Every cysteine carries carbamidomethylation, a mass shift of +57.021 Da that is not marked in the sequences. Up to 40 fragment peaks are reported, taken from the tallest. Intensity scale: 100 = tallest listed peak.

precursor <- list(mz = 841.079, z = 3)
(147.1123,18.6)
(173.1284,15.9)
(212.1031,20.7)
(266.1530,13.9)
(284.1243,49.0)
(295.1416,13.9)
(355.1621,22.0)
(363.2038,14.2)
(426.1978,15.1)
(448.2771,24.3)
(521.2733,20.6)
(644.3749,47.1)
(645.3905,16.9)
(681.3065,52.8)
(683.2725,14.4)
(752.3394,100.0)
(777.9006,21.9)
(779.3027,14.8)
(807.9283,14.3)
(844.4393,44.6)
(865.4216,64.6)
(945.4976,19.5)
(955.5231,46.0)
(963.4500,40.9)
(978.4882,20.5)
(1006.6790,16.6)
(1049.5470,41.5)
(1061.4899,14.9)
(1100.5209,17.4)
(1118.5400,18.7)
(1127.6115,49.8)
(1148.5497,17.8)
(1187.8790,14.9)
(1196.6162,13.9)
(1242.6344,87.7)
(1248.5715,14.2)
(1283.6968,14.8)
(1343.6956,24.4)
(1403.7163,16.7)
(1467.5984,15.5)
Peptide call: FTSEPSDAVIAPGEAALLACSATSR
Confidence in the match: strong, 90%
Molecular formula: C107H173N29O39S; Calculated monoisotopic mass: 2520.2166 Da; Backbone bonds with an ion: 8 of 24
Identified fragments: 284.1243 internal-PGE, 355.1621 internal-APGE, 363.2038 y3, 426.1978 internal-PGEAA, 521.2733 y5, 681.3065 y6, 752.3394 y7, 865.4216 y8, 978.4882 y9, 1049.5470 y10, 1100.5209 b11-H2O, 1118.5400 b11, 1403.7163 y14

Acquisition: Organisms in this study: Spodoptera frugiperda and Trichoplusia ni. Sample conditions: strain: High Five; material: cells; extract: tryptic peptides, high pH reversed-phase prefractionated; method: MaxQuant Andromeda peak list, HCD FTMS. The digesting enzyme was trypsin. Where isotope peaks gave a fragment's charge, it was converted to its singly charged m/z.